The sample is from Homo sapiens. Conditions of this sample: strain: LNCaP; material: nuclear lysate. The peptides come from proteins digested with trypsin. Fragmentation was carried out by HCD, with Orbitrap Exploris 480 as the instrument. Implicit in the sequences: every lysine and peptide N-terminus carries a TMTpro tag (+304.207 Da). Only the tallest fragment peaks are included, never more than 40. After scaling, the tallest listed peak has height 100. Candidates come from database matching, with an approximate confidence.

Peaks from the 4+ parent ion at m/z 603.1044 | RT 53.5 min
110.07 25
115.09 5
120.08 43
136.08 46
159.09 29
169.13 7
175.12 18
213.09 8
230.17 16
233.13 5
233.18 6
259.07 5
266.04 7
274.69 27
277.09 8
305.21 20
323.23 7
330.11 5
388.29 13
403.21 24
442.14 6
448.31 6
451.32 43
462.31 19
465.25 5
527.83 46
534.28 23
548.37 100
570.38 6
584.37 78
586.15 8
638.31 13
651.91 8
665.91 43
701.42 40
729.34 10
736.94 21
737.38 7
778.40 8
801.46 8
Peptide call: KSVMLYAAEM[+15.9949]IPK - 99%
Bonds covered: 9 of 12; Species: Homo sapiens
Ion assignments: 136.08 immonium Y; 259.07 int EM[+15.9949]-H2O; 274.69 y2++; 277.09 int EM[+15.9949]; 305.21 tag ion; 451.32 y1+; 462.31 b3++; 527.83 b4++; 548.37 y2+; 584.37 b5++; 665.91 b6++; 701.42 b7++; 736.94 b8++; 801.46 b9++